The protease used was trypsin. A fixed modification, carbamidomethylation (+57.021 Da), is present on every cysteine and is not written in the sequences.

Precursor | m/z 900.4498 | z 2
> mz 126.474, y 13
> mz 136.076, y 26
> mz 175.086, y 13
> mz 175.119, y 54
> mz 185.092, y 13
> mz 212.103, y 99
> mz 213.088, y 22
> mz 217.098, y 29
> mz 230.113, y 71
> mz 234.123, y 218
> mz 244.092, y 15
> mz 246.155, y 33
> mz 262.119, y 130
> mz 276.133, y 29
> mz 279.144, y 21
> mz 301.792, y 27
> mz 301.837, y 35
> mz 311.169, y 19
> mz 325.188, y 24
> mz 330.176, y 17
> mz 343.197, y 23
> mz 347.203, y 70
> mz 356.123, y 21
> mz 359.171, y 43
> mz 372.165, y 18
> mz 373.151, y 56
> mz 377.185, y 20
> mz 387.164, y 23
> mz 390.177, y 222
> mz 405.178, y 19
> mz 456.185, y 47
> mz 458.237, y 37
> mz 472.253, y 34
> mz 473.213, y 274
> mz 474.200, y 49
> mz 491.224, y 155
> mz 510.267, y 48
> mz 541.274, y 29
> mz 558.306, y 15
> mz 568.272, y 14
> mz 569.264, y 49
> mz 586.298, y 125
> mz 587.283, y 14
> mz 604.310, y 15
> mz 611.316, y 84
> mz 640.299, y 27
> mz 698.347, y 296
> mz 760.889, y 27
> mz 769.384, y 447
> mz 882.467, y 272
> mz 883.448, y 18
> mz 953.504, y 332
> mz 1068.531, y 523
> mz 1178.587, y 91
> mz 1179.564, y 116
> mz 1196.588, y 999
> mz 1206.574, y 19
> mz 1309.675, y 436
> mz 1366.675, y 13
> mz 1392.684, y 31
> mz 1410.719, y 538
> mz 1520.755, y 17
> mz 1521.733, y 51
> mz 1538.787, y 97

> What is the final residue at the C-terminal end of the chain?
Arginine (R).

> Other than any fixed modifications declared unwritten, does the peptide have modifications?
The answer is no.

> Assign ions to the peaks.
175.12 is y1 +R, 246.16 is y2 +A, 347.20 is y3 +T, 510.27 is y4 +Y, 611.32 is y5 +T, 698.35 is y6 +S, 769.38 is y7 +A, 882.47 is y8 +L, 953.50 is y9 +A, 1068.53 is y10 +D, 1196.59 is y11 +Q, 1309.68 is y12 +I, 1410.72 is y13 +T, 1538.79 is y14 +Q, 262.12 is b2 +NF, 390.18 is b3 +Q, 491.22 is b4 +T, 604.31 is b5 +I, 330.18 is y3-NH3, 1178.59 is y11-H2O, 1179.56 is y11-NH3, 760.89 is y14-H2O 2+, 372.17 is b3-H2O, 373.15 is b3-NH3, 473.21 is b4-H2O, 474.20 is b4-NH3, 586.30 is b5-H2O, 587.28 is b5-NH3, 234.12 is a2, 212.10 is int. QT-H2O, 230.11 is int. QT, 244.09 is int. QD, 276.13 is int. FQ, 325.19 is int. QTI-H2O, 343.20 is int. QTI, 359.17 is int. FQT-H2O, 377.19 is int. FQT, 136.08 is imm Y

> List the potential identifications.
NFQTIQDALASTYTAR (confident, 99%)

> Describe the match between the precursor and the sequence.
Referenced to the computed m/z of 900.4498, the error is 0.0 ppm.

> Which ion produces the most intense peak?
m/z 1196.588 represents y11, namely the last 11 residues (QDALASTYTAR), charge 1+.